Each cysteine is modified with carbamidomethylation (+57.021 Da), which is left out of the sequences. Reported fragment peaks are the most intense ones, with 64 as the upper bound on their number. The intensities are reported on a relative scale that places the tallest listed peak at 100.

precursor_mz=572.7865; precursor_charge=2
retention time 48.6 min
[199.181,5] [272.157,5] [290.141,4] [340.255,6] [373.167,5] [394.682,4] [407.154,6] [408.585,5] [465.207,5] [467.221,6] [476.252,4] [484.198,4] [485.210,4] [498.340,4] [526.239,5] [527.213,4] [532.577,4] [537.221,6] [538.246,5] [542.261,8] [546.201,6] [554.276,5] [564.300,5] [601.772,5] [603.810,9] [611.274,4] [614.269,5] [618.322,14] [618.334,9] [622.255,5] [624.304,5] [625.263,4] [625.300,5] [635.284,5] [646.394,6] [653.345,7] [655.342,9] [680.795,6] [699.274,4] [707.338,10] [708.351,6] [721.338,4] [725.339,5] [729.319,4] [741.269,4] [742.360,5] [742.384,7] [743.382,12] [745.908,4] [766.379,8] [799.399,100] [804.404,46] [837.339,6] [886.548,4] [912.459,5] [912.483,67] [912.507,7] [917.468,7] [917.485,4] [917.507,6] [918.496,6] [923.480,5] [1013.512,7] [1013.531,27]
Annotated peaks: 799.399 = y(7); 912.483 = y(8); 1013.531 = y(9); 655.342 = y(5); 742.384 = y(6); 407.154 = int. GSDF
Match: MTIGSDFFVK, 99%
Modified residues: none | Formula: C53H81N11O15S | Calculated monoisotopic mass: 1143.5634 Da | Precursor error: -4.4 ppm | Intensity explained: 37% | Bonds covered: 5 of 9 | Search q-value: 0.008 | Source protein: GTP-binding protein (NEF87_003528, A0ABY6HUQ5) | Taxon: Candidatus Lokiarchaeum

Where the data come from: The sample was prepared from Candidatus Lokiarchaeum ossiferum. Protease used: trypsin. The data come from timsTOF HT.